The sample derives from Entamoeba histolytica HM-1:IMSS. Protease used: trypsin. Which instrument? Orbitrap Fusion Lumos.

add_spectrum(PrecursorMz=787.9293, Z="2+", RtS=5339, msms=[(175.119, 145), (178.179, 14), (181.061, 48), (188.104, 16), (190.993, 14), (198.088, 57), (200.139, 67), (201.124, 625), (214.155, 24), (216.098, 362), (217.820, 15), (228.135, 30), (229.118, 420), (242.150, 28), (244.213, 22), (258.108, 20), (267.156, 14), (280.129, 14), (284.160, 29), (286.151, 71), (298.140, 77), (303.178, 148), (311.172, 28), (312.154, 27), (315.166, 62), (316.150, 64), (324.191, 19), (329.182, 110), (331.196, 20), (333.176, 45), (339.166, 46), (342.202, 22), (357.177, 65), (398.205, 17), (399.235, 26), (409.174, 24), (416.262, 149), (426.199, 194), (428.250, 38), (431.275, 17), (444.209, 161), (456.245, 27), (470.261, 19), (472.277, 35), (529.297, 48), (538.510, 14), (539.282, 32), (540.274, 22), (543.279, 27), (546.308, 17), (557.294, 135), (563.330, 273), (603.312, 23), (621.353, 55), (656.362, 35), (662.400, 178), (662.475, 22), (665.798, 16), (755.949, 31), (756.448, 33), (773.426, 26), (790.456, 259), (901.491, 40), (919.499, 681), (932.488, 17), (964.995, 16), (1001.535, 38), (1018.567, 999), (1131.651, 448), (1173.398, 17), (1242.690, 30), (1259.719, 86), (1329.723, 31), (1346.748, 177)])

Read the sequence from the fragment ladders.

The neutral mass calculated from the precursor m/z 787.9293 and charge 2+ is 1573.844 Da.

y series, reading in from the C-terminus, initial value water plus a proton (19.018):
y1 175.119: +156.101 = R
y2 303.178: +128.059 = Q
y3 416.262: +113.084 = L/I
y4 563.330: +147.068 = F
y5 662.400: +99.070 = V
y6 790.456: +128.056 = Q
y7 919.499: +129.043 = E
y8 1018.567: +99.068 = V
y9 1131.651: +113.084 = L/I
y10 1259.719: +128.068 = Q
y11 1346.748: +87.029 = S
Remainder from the last y ion to MH+: 228.10 = possibly D + L/I, or E + V, or M + P, or N + N

The b series is read from the N-terminus and starts from a proton (1.007):
b2 229.118: +228.111 = possibly D + L/I, or E + V, or M + P
b3 316.150: +87.032 = S
b4 444.209: +128.059 = Q
b5 557.294: +113.085 = L/I
b6 656.362: +99.068 = V

What the steps support is {228.111}SQLVEQVFLQR; they leave the rest open. Each L may be isoleucine.

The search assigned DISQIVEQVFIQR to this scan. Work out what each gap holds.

228.111: DI, 228.111 by calculation
The whole peptide comes to 1573.846 Da, against 1573.844 measured.

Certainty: confident
Assigned peaks: 175.12: y(1)+ | 303.18: y(2)+ | 416.26: y(3)+ | 563.33: y(4)+ | 662.40: y(5)+ | 790.46: y(6)+ | 919.50: y(7)+ | 1018.57: y(8)+ | 1131.65: y(9)+ | 1259.72: y(10)+ | 1346.75: y(11)+ | 229.12: b(2)+ | 316.15: b(3)+ | 444.21: b(4)+ | 557.29: b(5)+ | 656.36: b(6)+ | 286.15: y(2)-NH3+ | 399.24: y(3)-NH3+ | 546.31: y(4)-NH3+ | 773.43: y(6)-NH3+ | 901.49: y(7)-H2O+ | 1001.54: y(8)-NH3+ | 1242.69: y(10)-NH3+ | 621.35: y(10)-H2O++ | 1329.72: y(11)-NH3+ | 298.14: b(3)-H2O+ | 426.20: b(4)-H2O+ | 539.28: b(5)-H2O+ | 201.12: a(2)+ | 529.30: a(5)+ | 188.10: internal SQ-CO | 198.09: internal SQ-H2O | 200.14: internal QV-CO | 214.16: internal QI-CO | 216.10: internal SQ | 228.14: internal QV | 242.15: internal QI | 258.11: internal EQ | 311.17: internal ISQ-H2O | 324.19: internal IVE-H2O | 329.18: internal ISQ | 339.17: internal VEQ-H2O | 342.20: internal IVE | 357.18: internal VEQ | 428.25: internal SQIV | 456.25: internal VEQV | 470.26: internal QIVE